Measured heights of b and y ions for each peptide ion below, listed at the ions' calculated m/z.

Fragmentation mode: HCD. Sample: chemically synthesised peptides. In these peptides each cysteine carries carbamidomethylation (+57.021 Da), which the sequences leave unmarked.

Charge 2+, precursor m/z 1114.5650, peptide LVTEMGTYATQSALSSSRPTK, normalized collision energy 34
147.113 63 y1
213.160 95 b2
443.250 49 b4
762.410 100 y7
1033.564 100 y10
1262.670 75 y12
1333.707 75 y13
1496.770 63 y14

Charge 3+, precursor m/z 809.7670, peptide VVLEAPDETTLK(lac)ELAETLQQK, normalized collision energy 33
147.113 42 y1
199.144 84 b2
202.119 4 y3^2+
275.171 32 y2
312.228 28 b3
403.230 40 y3
441.271 17 b4
512.308 26 b5
516.314 42 y4
617.362 61 y5
684.866 8 b12^2+
746.404 77 y6
817.441 100 y7
853.430 16 b8
930.525 72 y8
954.478 9 b9
958.497 12 y16^2+
1055.526 8 b10
1059.568 70 y9
1168.610 18 b11
1259.684 47 y10
1372.768 10 y11
1473.816 6 y12
1497.768 5 b13

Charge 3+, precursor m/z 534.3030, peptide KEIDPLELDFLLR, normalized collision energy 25
175.119 8 y1
274.681 5 y4^2+
288.203 20 y2
292.158 9 b5^2+
332.195 3 y5^2+
348.700 7 b6^2+
371.229 5 b3
388.737 14 y6^2+
401.287 28 y3
413.221 16 b7^2+
469.763 4 b8^2+
486.256 27 b4
527.277 4 b9^2+
548.355 56 y4
558.327 3 y9^2+
583.309 48 b5
600.811 2 b10^2+
657.353 1 b11^2+
663.382 100 y5
696.393 53 b6
776.466 55 y6
825.435 87 b7
905.509 38 y7
938.519 5 b8
1053.546 10 b9
1200.615 3 b10

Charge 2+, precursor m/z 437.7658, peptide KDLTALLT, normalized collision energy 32
120.066 76 y1
233.150 31 y2
244.129 21 b2
357.213 30 b3
458.261 4 b4
529.298 49 b5
642.382 100 b6
755.466 16 b7

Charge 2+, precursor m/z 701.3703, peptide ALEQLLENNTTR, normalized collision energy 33
175.119 12 y1
185.128 30 b2
276.167 6 y2
314.171 12 b3
377.214 6 y3
424.217 3 y7^2+
442.230 13 b4
491.257 8 y4
544.788 1 y9^2+
555.314 10 b5
605.300 33 y5
668.398 2 b6
734.343 68 y6
797.440 1 b7
847.427 100 y7
960.511 52 y8
1088.569 31 y9
1217.612 21 y10

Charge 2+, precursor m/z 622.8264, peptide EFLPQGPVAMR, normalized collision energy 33
175.119 7 y1
277.118 30 b2
287.163 1 y5^2+
306.159 2 y2
377.197 4 y3
379.703 1 y7^2+
390.202 2 b3
428.229 36 y8^2+
476.265 1 y4
484.771 3 y9^2+
573.318 10 y5
630.339 42 y6
758.398 16 y7
769.388 1 b7
855.451 100 y8
968.535 7 y9

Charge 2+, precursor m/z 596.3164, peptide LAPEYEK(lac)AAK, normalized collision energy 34
147.113 9 y1
185.128 10 b2
218.150 7 y2
282.181 1 b3
289.187 7 y3
391.208 1 y6^2+
489.303 16 y4
504.256 100 y8^2+
539.774 2 y9^2+
574.287 1 b5
618.346 14 y5
781.409 74 y6
910.452 53 y7
974.483 11 b8
1007.504 36 y8
1078.542 3 y9

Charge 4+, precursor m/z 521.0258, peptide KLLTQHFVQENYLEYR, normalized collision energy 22
175.119 2 y1
234.116 2 y3^2+
290.658 14 y4^2+
338.182 24 y2
372.190 7 y5^2+
408.896 4 b10^3+
429.211 1 y6^2+
434.756 2 b7^2+
446.910 6 b11^3+
467.225 100 y3
484.290 12 b8^2+
501.265 11 b12^3+
548.319 29 b9^2+
580.309 50 y4
612.840 23 b10^2+
669.862 68 b11^2+
743.372 17 y5
751.394 34 b12^2+
807.936 1 b13^2+
857.415 1 y6
967.572 1 b8

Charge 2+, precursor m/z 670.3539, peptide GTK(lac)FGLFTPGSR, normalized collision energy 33
159.076 8 b2
175.119 24 y1
359.193 20 b3
416.225 48 y4
517.273 27 y5
563.282 3 b5
664.341 47 y6
777.425 15 y7
834.447 100 y8
981.515 91 y9
1181.631 7 y10

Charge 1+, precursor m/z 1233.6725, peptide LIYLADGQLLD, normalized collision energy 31
227.175 57 b2
390.239 100 b3
503.323 29 b4
574.360 20 b5
689.387 14 b6
746.408 10 b7
874.467 36 b8
987.551 18 b9

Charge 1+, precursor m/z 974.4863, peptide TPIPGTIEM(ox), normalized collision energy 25
295.096 1 y2
312.192 2 b3
409.245 1 b4
466.266 1 b5
567.314 4 b6
663.302 100 y6
680.398 9 b7
776.386 7 y7
809.440 9 b8
873.439 2 y8

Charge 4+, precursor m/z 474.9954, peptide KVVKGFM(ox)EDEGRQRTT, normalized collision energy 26
359.701 40 y6^2+
424.223 33 y7^2+
524.247 33 y13^3+
525.768 13 b9^2+
546.257 13 y9^2+
557.270 73 y14^3+
590.289 100 b10^2+
619.775 7 y10^2+
721.820 20 y12^2+
785.868 13 y13^2+

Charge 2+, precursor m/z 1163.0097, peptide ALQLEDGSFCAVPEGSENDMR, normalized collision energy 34
175.119 8 y1
185.128 5 b2
306.159 30 y2
313.187 15 b3
421.186 1 y3
426.271 3 b4
535.229 4 y4
555.314 2 b5
751.304 2 y6
808.325 13 y7
814.394 2 b8
937.368 1 y8
1034.421 100 y9
1133.489 11 y10
1204.526 8 y11
1364.557 12 y12
1511.625 9 y13
1598.657 3 y14
1655.679 7 y15
1770.706 5 y16
1899.748 2 y17